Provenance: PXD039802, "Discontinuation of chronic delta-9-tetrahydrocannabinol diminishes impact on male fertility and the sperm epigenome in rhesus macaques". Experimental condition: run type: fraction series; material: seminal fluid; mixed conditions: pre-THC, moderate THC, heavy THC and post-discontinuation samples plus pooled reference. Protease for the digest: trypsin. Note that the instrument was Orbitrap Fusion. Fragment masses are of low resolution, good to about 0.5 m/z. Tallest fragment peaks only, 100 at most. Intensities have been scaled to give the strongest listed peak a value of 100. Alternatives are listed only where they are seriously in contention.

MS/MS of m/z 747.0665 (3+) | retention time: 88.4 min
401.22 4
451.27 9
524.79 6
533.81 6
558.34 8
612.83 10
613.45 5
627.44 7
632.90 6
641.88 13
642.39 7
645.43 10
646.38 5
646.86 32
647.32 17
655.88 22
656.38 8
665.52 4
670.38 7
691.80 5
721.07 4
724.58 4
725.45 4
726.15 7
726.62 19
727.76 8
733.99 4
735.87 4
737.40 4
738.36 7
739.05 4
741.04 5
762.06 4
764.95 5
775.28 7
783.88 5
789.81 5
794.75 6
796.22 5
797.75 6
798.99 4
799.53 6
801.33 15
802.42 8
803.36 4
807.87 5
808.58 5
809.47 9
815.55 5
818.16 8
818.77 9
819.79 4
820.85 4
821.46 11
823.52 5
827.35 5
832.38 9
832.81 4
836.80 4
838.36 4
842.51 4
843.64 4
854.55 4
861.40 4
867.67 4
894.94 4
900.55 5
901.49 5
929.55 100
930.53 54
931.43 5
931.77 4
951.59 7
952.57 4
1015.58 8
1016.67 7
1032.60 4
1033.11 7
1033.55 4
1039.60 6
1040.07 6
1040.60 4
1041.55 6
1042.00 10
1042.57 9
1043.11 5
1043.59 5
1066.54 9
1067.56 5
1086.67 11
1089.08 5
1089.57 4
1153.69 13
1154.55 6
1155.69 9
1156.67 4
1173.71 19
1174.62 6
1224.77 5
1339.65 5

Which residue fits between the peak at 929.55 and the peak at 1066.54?
Measured gap 136.99 versus residue mass 137.06: a match to histidine (H).

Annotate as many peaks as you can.
- 451.27: y3 +LYR
- 832.38: y6 +SFF
- 929.55: y7 +P
- 1066.54: y8 +H
- 1153.69: y9 +S
- 612.83: y10++ +A
- 1339.65: y11 +D
- 558.34: b3 +[+304.2071]-GPV
- 645.43: b4 +S
- 801.33: b6 +VG
- 900.55: b7 +V
- 1015.58: b8 +D
- 1086.67: b9 +A
- 1173.71: b10 +S
- 655.88: b11++ +H
- 821.46: b14++ +PSF
- 1155.69: b10-H2O
- 646.86: b11-H2O++
- 646.38: b4 13C
- 802.42: b6 13C
- 930.53: y7 13C
- 1067.56: y8 13C
- 1154.55: y9 13C
- 1156.67: b10-H2O 13C
- 1174.62: b10 13C

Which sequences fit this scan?
#1 [+304.2071]-GPVSVGVDASHPSFFLYR (very strong)